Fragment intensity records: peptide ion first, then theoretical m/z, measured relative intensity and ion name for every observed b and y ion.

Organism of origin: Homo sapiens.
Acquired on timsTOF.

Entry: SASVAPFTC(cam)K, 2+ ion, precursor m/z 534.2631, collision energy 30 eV
mz[909.450]=28 = y_8
mz[822.418]=53 = y_7
mz[761.383]=32 = b_8
mz[723.349]=100 = y_6
mz[652.312]=57 = y_5
mz[555.260]=34 = y_4
mz[416.214]=22 = b_5
mz[408.191]=19 = y_3
mz[345.177]=59 = b_4
mz[307.143]=26 = y_2

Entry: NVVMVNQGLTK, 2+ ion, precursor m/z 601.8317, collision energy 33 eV
mz[989.545]=82 = y_9
mz[890.476]=62 = y_8
mz[759.436]=100 = y_7
mz[660.367]=57 = y_6
mz[546.325]=27 = y_5
mz[444.228]=50 = b_4
mz[418.266]=25 = y_4
mz[313.187]=39 = b_3
mz[214.119]=90 = b_2

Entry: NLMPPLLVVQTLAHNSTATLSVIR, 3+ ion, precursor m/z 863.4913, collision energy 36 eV
mz[1181.170]=55 = y_22(2+)
mz[1115.650]=97 = y_21(2+)
mz[1061.595]=8 = y_10
mz[905.513]=100 = y_17(2+)
mz[474.303]=72 = y_4
mz[359.175]=24 = b_3

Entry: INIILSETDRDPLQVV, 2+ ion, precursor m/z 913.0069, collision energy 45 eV
mz[1484.796]=48 = y_13
mz[1480.801]=17 = b_13
mz[1371.711]=42 = y_12
mz[1367.717]=42 = b_12
mz[1270.664]=47 = b_11
mz[1258.627]=39 = y_11
mz[1171.595]=37 = y_10
mz[941.505]=26 = y_8
mz[826.478]=30 = y_7
mz[670.377]=51 = y_6
mz[654.418]=35 = b_6
mz[567.386]=63 = b_5
mz[555.350]=39 = y_5
mz[454.302]=54 = b_4
mz[345.213]=58 = y_3
mz[341.218]=100 = b_3